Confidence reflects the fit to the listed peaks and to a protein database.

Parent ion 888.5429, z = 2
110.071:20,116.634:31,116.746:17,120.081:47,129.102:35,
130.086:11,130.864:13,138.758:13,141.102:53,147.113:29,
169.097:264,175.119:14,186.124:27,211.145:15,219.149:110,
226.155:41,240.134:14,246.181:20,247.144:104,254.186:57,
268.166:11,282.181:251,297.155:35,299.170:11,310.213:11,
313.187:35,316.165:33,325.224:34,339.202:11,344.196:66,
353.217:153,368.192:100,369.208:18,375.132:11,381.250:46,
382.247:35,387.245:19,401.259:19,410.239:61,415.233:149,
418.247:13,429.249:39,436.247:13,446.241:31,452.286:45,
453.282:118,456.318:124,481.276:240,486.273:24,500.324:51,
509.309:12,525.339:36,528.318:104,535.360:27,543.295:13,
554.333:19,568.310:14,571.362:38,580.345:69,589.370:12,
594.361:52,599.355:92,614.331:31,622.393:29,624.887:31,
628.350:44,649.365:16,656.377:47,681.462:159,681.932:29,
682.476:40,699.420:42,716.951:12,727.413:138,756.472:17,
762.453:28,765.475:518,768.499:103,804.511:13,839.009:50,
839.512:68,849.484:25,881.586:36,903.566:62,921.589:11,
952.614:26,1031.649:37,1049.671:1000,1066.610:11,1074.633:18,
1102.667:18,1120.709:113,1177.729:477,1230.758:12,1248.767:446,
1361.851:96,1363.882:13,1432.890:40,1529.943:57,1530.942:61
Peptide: VFPAIAGAPALSPKPLVK - 0.99
Elemental formula: C86H142N20O20
Theoretical neutral mass: 1775.0709 Da
Error: +0.2 ppm
Explained intensity: 82%
Cleavages seen: 15 of 17
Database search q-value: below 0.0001
Measured neutral mass: 1775.071 Da
Peak annotations: 1049.671 [y10], 765.475 [y16++], 1177.729 [y12], 1248.767 [y13], 169.097 [internal-PA], 282.181 [internal-PAI], 481.276 [internal-PAIAGA], 681.462 [y6], 353.217 [internal-PAIA], 415.233 [b4], 727.413 [b8], 456.318 [y4], 1120.709 [y11], 219.149 [a2], 528.318 [b5], 247.144 [b2], 768.499 [y7], 1361.851 [y14], 599.355 [b6], 839.512 [y17++ iso1], 344.196 [b3], 410.239 [internal-SPKP], 1530.942 [y16 iso1], 1529.943 [y16], 141.102 [internal-PA-CO], 594.361 [internal-PALSPK], 500.324 [a5], 839.009 [y17++], 120.081 [imm. F], 656.377 [b7], 699.420 [a8], 226.155 [internal-PK], 1432.890 [y15], 429.249 [internal-FPAI], 571.362 [a6], 881.586 [y8], 525.339 [y10++], 129.102 [y1-H2O], 313.187 [internal-SPK], 297.155 [internal-AGAP], 316.165 [internal-FPA], 624.887 [y13++], 147.113 [y1], 535.360 [internal-PKPLV], 952.614 [y9], 246.181 [y2], 756.472 [y16-H2O++], 211.145 [internal-PL], 240.134 [internal-APA], 589.370 [y12++], 716.951 [y15++], 1230.758 [y13-H2O], 310.213 [internal-PLV], 130.086 [y1-NH3]

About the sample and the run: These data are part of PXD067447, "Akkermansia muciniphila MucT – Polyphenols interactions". Origin (species): Akkermansia muciniphila ATCC BAA-835. Sample details: strain: MucT (ATCC BAA-835); material: cells; medium: basal medium; treatment: vehicle control; time: 21 h. Digestion of the proteins employed trypsin. The mass spectrometer used was Orbitrap Exploris 480, with HCD as the fragmentation method.